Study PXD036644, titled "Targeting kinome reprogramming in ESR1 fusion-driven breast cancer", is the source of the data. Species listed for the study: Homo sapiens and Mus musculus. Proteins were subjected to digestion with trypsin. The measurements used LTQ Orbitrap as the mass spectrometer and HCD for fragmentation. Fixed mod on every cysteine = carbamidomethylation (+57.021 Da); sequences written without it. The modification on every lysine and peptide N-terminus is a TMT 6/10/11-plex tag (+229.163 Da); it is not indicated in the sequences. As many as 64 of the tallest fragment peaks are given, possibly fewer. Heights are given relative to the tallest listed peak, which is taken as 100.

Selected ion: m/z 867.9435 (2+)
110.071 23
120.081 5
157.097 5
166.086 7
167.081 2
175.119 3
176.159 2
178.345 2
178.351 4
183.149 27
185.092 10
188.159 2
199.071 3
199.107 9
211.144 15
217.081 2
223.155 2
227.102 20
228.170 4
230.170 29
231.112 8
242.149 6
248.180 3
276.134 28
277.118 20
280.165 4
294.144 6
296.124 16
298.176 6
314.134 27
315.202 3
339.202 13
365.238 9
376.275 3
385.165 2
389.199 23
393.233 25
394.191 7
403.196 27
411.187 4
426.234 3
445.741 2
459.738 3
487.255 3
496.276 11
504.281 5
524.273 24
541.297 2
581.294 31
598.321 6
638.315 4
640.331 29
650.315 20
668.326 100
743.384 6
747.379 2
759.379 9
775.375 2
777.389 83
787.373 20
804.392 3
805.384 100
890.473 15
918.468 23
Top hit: YMGSHIPESPLQF
Conf.: 0.90
Other candidates: -
Mods: only the fixed ones
Theoretical neutral mass: 1733.8650 Da
Error: +4.3 ppm
Intensity explained: 86%
Bonds covered: 9 of 12
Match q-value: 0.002
Protein match: Filamin-B (FLNB, O75369)
Species: Homo sapiens
Specificity: one end was not made by the enzyme
Residues the ladder does not order: P7-S9, P10-L11
Explained peaks: 805.384 b5; 668.326 b4; 777.389 a5; 581.294 b3; 230.170 whole tag; 640.331 a4; 276.134 y2-H2O; 183.149 internal-IP-CO; 314.134 internal-PES; 393.233 b1; 524.273 b2; 110.071 immonium H; 918.468 b6; 227.102 internal-PE; 650.315 b4-H2O; 277.118 y2-NH3; 787.373 b5-H2O; 296.124 internal-PES-H2O; 211.144 internal-IP; 890.473 a6; 339.202 internal-PLQ; 496.276 a2; 185.092 internal-SP; 199.107 internal-PE-CO; 365.238 a1; 166.086 y1; 294.144 y2; 242.149 internal-LQ; 298.176 internal-SPL; 120.081 immonium F; 157.097 internal-SP-CO; 504.281 y4; 411.187 internal-PESP; 280.165 internal-SPL-H2O; 459.738 b6 2+; 426.234 internal-SPLQ; 199.071 internal-ES-H2O; 487.255 y4-NH3; 167.081 internal-SP-H2O; 217.081 internal-ES